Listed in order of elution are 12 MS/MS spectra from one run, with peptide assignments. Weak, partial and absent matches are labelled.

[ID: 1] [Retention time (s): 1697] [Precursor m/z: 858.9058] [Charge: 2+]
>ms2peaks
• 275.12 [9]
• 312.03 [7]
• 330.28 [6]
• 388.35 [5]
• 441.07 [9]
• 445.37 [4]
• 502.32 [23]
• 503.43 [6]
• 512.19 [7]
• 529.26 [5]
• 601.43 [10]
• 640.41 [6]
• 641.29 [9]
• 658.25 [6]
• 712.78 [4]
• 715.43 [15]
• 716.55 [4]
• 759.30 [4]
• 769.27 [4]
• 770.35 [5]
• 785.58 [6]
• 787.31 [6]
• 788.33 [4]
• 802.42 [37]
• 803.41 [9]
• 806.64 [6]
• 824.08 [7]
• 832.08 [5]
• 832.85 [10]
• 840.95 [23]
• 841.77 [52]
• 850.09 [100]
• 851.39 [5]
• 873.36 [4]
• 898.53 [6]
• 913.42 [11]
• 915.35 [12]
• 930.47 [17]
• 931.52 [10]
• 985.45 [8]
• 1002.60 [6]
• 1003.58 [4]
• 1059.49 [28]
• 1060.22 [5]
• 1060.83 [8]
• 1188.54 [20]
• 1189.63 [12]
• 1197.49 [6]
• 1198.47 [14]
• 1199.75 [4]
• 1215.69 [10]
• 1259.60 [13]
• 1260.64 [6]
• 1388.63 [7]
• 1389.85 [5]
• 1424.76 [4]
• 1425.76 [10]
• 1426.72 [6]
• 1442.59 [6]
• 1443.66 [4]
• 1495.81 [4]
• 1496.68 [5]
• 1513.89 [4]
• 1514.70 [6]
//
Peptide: unidentified

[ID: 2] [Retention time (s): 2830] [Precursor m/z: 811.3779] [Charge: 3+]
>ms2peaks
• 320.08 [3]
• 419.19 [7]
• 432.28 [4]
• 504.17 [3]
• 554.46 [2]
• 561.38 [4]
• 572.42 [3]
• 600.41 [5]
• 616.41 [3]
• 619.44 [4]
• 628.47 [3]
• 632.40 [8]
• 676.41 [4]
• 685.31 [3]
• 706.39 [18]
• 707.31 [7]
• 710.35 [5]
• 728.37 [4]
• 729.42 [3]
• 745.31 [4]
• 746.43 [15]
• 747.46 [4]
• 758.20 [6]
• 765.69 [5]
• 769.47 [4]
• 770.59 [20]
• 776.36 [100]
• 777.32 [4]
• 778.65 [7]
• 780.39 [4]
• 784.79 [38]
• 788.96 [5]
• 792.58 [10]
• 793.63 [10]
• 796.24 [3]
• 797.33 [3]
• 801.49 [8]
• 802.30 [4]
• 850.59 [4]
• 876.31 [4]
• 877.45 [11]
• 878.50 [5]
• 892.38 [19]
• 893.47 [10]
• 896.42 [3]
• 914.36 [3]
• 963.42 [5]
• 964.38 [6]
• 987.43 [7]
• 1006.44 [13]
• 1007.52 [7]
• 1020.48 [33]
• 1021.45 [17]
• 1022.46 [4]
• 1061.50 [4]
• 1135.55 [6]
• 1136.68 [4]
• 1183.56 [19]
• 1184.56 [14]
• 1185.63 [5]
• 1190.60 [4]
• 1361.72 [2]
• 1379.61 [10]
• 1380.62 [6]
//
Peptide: GIFSDVSASVC[Carbamidomethyl]NSSKVDC[Carbamidomethyl]EIEK as its M+1 isotope
Confidence in the match: 0.98
Matched intensity: 48%
Protein: Collagen alpha-6(VI) chain (Col6a6, Q8C6K9)
Location: 976-997
Fragment ions: 706.39 [b7 or b14 2+], 770.59 [b15 2+], 776.36 [y6-NH3], 784.79 [y13 2+], 877.45 [b17 2+], 892.38 [y7], 893.47 [y7 isotope], 963.42 [b10], 1020.48 [y8], 1021.45 [y8 isotope]

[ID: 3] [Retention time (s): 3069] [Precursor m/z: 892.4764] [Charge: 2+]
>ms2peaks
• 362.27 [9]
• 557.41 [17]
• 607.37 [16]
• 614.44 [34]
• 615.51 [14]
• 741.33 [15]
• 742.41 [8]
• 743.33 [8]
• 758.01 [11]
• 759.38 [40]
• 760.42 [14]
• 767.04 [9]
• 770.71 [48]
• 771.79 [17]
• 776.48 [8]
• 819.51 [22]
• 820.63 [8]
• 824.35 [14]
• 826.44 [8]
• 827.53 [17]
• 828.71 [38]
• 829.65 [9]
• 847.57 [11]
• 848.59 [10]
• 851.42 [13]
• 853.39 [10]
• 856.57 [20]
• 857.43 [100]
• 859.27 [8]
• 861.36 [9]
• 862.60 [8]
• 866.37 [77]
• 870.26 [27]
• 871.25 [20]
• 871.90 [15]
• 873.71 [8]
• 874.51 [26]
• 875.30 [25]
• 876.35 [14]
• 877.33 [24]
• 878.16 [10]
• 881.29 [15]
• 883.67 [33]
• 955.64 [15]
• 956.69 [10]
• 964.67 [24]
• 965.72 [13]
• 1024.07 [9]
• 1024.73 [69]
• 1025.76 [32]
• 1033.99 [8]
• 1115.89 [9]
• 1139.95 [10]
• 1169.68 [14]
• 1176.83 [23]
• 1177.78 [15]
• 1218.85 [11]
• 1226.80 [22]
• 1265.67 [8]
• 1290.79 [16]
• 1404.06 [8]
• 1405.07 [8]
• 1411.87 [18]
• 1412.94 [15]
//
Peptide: N[Deamidated]EKGQSDPVTIGPLTVK
Confidence in the match: 0.50
Other possibilities: NEKGQ[Deamidated]SDPVTIGPLTVK (prob. 0.35); NEKGQSDPVTIGPLTVK as its M+1 isotope (prob. 0.10)
Protein: Titin (Ttn, A2ASS6)
Location: 29328-29344
Fragment ions, assuming the first: 557.41 [y5], 614.44 [y6], 615.51 [y6 isotope], 743.33 [b7-NH3], 760.42 [b7], 770.71 [y15 2+], 819.51 [b16 2+], 828.71 [y8], 829.65 [y8 isotope], 857.43 [b8], 883.67 [prec-H2O 2+], 1024.73 [y10], 1025.76 [y10 isotope], 1226.80 [y12], 1411.87 [y14], 1412.94 [y14 isotope]

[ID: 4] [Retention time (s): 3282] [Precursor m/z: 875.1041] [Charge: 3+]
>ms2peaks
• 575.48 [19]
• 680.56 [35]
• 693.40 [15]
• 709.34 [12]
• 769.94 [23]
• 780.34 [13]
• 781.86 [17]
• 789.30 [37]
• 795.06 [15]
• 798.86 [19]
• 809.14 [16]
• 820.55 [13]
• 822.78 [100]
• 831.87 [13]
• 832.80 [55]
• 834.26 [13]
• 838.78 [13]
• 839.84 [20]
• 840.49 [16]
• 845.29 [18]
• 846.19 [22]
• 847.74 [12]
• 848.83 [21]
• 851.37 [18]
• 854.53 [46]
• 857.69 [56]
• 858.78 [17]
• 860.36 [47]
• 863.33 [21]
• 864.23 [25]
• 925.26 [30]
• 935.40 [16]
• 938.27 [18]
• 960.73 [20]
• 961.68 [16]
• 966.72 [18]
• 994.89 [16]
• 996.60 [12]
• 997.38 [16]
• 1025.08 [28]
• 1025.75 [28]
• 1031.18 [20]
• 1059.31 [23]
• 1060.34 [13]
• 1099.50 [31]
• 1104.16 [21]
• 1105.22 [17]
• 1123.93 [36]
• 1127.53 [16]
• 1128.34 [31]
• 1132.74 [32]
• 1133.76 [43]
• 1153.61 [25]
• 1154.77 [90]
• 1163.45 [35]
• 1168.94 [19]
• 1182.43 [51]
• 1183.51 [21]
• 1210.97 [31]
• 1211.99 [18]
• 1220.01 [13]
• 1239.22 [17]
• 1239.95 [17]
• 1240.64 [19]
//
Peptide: KIQHELEEAEERADIAE[Carbamidomethyl]SQVNK
Confidence in the match: 0.10
Other possibilities: KIQH[Carbamidomethyl]ELEEAEERADIAESQVNK (prob. 0.10); KIQHELE[Carbamidomethyl]EAEERADIAESQVNK (prob. 0.10); KLQHELE[Carbamidomethyl]EAEERADIAESQVNK (prob. 0.10)
Fragment ions, assuming the first: 575.48 [y5], 809.14 [y14 2+], 839.84 [b14 2+], 938.27 [y16 2+], 1025.08 [b17 2+], 1127.53 [y19 2+], 1132.74 [b19 2+], 1182.43 [b20 2+], 1239.22 [b21 2+ or y21-H2O 2+]

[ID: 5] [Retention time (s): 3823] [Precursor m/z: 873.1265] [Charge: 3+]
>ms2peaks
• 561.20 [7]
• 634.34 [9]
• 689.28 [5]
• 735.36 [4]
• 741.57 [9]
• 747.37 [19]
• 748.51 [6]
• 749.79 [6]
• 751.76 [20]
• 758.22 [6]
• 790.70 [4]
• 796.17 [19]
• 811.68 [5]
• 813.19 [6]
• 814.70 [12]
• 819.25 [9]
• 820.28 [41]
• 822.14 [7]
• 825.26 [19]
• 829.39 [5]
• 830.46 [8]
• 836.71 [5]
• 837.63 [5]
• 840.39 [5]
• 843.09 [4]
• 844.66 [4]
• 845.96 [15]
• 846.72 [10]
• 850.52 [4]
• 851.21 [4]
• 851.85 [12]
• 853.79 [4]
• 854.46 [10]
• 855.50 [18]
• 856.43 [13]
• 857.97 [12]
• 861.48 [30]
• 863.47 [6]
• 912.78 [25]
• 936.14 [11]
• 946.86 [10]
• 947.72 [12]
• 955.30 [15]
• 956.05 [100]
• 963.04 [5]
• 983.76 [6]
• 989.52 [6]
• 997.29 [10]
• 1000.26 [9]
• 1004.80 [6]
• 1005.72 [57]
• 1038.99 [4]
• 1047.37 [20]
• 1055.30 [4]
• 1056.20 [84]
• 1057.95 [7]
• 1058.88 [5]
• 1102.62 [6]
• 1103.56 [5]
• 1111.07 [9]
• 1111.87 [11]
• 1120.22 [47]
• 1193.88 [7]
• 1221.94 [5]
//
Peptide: GSSFQTVSALHREN[Deamidated]LNKLMTNLR
Confidence in the match: 0.80
Other possibilities: GSSFQTVSALHR[Deamidated]ENLNKLMTNLR (prob. 0.05)
Protein: Myosin-7 (Myh7, Q91Z83)
Location: 641-663
Fragment ions, assuming the first: 634.34 [y5], 689.28 [b7-H2O], 747.37 [y6], 748.51 [y6 isotope], 751.76 [y12 2+], 796.17 [y20 3+], 820.28 [y13 2+], 825.26 [y21 3+], 854.46 [y22 3+], 912.78 [y15 2+], 936.14 [b17 2+], 956.05 [y16 2+], 989.52 [y8], 1005.72 [y17 2+], 1056.20 [y18 2+], 1102.62 [y9], 1103.56 [y9 isotope], 1120.22 [y19 2+], 1193.88 [y20 2+]

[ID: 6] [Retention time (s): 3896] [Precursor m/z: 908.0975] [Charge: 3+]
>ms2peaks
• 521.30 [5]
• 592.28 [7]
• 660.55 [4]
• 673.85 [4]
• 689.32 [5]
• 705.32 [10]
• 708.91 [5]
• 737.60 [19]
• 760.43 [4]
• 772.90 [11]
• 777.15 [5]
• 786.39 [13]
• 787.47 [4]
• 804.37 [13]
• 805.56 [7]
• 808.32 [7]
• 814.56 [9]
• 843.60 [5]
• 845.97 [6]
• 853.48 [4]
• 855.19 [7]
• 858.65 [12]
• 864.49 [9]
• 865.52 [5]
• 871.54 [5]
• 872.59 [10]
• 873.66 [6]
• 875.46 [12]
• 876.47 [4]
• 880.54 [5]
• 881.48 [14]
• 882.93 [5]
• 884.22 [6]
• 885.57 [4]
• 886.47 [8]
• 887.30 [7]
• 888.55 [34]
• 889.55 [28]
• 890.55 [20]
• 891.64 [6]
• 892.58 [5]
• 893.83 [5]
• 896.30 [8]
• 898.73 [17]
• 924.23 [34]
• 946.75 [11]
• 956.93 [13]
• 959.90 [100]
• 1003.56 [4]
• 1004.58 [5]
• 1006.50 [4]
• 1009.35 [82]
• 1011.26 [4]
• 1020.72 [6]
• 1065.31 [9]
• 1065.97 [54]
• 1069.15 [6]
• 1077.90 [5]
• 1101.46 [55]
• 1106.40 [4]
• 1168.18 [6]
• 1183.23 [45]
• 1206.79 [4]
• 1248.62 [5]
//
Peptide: DGGQYALVAAC[Carbamidomethyl]AAGGQGHAM[Oxidation]IVEAYPK as its M+1 isotope
Confidence in the match: 0.75
Other possibilities: DGGQYALVAAC[Carbamidomethyl]AAGGQ[Deamidated]GHAM[Oxidation]IVEAYPK (prob. 0.10)
Protein: Trifunctional enzyme subunit beta, mitochondrial (Hadhb, Q99JY0)
Location: 449-475
Fragment ions, assuming the first: 521.30 [b5], 592.28 [b6], 705.32 [b7], 708.91 [y13 2+], 737.60 [y14 2+], 772.90 [y15 2+], 786.39 [b8-H2O], 804.37 [b8], 805.56 [b8 isotope], 875.46 [b9], 876.47 [b9 isotope], 888.55 [y17 2+], 924.23 [y18 2+], 959.90 [y19 2+], 1009.35 [y20 2+], 1065.97 [y21 2+], 1101.46 [y22 2+], 1106.40 [b11], 1248.62 [b13]

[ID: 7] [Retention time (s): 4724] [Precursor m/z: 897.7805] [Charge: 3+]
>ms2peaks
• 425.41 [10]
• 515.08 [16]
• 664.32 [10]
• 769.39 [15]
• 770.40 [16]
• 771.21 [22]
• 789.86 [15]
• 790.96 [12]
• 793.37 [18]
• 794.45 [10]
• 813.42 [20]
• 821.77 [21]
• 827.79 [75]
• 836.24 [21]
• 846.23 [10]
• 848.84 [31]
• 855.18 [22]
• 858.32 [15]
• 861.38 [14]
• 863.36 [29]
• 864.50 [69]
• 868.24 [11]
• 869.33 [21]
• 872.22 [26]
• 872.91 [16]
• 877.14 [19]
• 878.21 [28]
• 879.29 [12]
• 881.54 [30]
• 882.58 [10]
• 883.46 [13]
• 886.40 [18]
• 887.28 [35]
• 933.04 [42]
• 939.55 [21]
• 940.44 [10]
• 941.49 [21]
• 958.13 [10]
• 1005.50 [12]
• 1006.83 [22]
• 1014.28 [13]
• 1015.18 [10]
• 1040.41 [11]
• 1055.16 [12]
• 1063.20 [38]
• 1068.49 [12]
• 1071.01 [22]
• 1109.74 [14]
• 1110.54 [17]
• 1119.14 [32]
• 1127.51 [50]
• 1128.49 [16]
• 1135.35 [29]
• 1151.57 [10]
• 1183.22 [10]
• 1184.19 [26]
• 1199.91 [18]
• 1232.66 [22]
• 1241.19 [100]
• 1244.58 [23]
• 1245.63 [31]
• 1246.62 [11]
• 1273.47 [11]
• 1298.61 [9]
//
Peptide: KRIEGGSSNVFSMFEQTQ[Deamidated]IQEFK
Confidence in the match: 0.60
Fragment ions: 664.32 [y5], 771.21 [b14 2+], 793.37 [y6], 794.45 [y6 isotope], 1005.50 [y8-NH3 or b18-H2O 2+], 1071.01 [b19 2+], 1135.35 [b20 2+], 1151.57 [y9], 1199.91 [b21 2+], 1298.61 [y10]

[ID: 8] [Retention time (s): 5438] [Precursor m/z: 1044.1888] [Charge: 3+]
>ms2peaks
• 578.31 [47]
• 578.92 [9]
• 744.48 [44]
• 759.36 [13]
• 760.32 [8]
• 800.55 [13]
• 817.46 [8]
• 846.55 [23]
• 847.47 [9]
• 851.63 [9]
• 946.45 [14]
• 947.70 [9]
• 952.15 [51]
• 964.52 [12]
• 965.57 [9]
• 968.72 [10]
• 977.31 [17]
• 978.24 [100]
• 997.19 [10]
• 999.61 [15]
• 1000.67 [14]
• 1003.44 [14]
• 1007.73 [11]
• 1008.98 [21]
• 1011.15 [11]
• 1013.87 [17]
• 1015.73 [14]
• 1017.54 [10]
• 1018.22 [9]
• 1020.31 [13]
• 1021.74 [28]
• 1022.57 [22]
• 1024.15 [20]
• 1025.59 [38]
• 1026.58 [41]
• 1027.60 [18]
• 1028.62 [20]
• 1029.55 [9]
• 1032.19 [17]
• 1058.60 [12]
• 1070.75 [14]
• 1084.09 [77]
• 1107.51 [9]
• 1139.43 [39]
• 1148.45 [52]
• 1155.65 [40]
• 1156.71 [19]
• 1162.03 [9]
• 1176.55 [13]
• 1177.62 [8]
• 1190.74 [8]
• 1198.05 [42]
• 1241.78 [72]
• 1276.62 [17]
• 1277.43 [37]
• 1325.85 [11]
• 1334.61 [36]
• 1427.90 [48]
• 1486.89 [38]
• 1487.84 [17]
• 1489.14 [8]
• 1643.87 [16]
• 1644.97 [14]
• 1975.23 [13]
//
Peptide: no reliable match

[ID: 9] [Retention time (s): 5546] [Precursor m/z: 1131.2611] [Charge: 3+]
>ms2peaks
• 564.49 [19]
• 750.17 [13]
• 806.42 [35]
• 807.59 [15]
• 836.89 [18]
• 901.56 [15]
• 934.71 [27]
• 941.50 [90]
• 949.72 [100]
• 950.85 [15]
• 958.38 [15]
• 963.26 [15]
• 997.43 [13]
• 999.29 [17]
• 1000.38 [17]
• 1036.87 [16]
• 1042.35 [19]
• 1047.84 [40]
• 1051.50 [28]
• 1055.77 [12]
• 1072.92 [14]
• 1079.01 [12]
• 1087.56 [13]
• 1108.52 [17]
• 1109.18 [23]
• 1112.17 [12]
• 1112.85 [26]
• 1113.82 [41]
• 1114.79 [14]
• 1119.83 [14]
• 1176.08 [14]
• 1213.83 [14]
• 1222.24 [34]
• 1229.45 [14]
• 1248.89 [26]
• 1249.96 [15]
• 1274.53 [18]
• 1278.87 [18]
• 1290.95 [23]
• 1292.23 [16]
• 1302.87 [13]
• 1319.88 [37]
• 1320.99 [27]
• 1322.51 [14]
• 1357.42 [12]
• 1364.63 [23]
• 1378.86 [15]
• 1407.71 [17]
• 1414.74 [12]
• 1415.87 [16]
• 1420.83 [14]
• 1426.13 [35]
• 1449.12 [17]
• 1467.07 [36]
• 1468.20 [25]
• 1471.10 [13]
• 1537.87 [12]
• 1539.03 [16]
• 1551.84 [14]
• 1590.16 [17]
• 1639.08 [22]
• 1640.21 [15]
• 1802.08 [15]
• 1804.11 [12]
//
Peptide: ASLRIPVVLPEDEGIYTAFASN[Deamidated]IKGNAIC[Carbamidomethyl]SGK
Confidence in the match: 0.40
Fragment ions: 564.49 [y5], 806.42 [y8], 807.59 [y8 isotope], 836.89 [b8], 934.71 [y9], 949.72 [b9], 950.85 [b9 isotope], 963.26 [b18 2+], 1036.87 [b19 2+], 1047.84 [y10], 1079.01 [y30 3+], 1109.18 [y21 2+], 1176.08 [b11], 1222.24 [y23 2+], 1278.87 [y24 2+], 1290.95 [b12], 1302.87 [y13-H2O], 1322.51 [b25 2+], 1426.13 [y27 2+], 1539.03 [y15], 1590.16 [b15]

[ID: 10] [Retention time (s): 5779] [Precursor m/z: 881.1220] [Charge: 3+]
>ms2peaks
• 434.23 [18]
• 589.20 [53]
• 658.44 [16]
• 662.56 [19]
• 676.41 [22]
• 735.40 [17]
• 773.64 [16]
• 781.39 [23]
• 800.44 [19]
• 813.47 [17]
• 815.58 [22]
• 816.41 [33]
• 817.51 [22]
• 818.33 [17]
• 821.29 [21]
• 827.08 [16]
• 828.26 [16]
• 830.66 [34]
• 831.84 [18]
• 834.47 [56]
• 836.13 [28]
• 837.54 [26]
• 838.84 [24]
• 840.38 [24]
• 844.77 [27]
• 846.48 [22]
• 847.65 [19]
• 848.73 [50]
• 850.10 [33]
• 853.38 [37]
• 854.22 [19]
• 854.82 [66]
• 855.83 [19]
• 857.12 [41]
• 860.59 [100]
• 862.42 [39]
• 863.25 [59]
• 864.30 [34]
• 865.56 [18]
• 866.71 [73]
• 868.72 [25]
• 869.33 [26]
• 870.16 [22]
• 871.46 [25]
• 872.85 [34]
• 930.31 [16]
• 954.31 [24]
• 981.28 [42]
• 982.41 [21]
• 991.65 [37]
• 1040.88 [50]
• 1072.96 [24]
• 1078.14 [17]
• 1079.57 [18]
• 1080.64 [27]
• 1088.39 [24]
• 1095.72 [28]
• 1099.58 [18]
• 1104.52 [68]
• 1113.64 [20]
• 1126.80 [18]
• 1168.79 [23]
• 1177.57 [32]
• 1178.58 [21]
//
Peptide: unknown

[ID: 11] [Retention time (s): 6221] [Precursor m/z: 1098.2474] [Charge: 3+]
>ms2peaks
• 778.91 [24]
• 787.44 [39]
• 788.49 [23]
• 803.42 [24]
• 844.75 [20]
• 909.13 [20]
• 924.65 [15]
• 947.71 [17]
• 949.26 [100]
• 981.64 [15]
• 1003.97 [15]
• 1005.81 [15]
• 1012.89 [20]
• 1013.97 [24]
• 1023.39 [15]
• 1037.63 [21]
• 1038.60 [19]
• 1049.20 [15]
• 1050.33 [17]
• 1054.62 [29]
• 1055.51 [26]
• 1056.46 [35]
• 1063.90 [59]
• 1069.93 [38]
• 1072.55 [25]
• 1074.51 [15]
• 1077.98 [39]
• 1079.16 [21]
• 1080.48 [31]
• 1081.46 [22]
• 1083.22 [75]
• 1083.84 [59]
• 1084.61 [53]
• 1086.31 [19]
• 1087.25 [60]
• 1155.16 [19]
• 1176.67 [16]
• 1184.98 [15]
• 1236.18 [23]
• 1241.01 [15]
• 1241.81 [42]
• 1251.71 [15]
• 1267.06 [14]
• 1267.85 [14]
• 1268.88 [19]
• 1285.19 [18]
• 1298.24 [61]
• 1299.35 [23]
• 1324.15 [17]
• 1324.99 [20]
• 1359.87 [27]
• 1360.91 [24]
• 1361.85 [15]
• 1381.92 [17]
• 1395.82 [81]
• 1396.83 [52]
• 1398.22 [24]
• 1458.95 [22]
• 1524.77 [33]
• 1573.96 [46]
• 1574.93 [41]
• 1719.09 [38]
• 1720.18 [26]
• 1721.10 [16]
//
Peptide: VAEEVADGGVGGILQ[Deamidated]PLIPLESGSSLTQTLNAR
Confidence in the match: 0.30
Other possibilities: VAEEVADGGVGGILQPLIPLESGSSLTQTLN[Deamidated]AR (prob. 0.05); VAEEVADGGVGGILQPLIPLESGSSLTQTLNAR as its M+1 isotope (prob. 0.05)
Fragment ions, assuming the first: 787.44 [y15 2+], 803.42 [y7], 909.13 [b19 2+], 949.26 [y18 2+], 1013.97 [y19 2+], 1069.93 [y20 2+], 1155.16 [y22 2+], 1524.77 [b31 2+], 1573.96 [y15], 1574.93 [y15 isotope]

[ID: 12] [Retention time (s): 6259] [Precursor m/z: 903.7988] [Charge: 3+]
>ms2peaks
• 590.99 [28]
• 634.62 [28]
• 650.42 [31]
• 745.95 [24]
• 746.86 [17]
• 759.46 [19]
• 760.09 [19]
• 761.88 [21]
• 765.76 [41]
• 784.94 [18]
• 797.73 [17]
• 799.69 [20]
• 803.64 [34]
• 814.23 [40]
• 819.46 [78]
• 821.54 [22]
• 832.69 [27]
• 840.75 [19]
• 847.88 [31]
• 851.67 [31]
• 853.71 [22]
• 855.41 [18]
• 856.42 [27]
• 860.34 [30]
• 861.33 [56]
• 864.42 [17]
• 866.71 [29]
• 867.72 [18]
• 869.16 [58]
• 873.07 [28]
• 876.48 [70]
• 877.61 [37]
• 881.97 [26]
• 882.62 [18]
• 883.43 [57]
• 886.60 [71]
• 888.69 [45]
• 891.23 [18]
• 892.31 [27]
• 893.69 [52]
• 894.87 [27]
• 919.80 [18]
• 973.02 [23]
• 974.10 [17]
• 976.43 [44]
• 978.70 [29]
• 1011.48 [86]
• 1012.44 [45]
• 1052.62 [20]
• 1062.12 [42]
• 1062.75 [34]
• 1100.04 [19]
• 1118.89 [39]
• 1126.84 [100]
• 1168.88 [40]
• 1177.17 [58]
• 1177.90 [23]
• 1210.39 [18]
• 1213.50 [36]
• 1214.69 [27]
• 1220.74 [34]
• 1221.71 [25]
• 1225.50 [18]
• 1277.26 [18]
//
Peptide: VGEATETALTTLVEK[Carbamidomethyl]MNVFNTEVR
Confidence in the match: 0.40
Other possibilities: VGEATETALTTLVEKM[Carbamidomethyl]NVFNTEVR (prob. 0.20); VGEATETALTTLVE[Carbamidomethyl]KMNVFNTEVR (prob. 0.15)
Fragment ions, assuming the first: 759.46 [b8], 761.88 [y12 2+], 864.42 [y7], 866.71 [b16 2+], 869.16 [y14 2+], 919.80 [y15 2+], 973.02 [b18 2+], 976.43 [y16 2+], 1011.48 [y17 2+], 1062.12 [y18 2+], 1126.84 [y19 2+], 1177.17 [y20 2+], 1277.26 [y22 2+]

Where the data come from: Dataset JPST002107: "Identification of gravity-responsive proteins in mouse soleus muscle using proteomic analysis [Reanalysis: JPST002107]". Organism(s): Mus musculus. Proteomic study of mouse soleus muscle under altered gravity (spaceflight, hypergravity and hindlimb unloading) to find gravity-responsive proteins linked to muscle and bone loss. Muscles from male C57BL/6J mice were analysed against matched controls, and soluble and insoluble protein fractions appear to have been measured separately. Proteolysis: trypsin. Instrument = LTQ Orbitrap Elite; fragmentation = CID. Fragment m/z values are accurate only to about 0.5.